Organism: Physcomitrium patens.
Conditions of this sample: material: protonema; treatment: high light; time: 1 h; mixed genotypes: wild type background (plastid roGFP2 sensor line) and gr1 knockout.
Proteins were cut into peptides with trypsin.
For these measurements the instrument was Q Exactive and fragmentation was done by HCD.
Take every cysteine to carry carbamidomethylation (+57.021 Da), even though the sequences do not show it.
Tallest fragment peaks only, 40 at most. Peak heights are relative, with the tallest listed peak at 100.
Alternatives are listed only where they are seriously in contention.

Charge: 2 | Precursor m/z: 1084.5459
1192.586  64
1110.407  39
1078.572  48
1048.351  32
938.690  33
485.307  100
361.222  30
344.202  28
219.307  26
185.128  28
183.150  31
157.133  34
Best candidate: AIGFIDDMINYSSANAPLQK
How sure: 0.60
Competing matches: another sequence or form - 0.40
Neutral mass: 2167.077 Da
Marked peaks: {"y(4)": 485.307, "y(11)": 1192.586, "y(10)": 1078.572, "a(2)": 157.133, "b(2)": 185.128}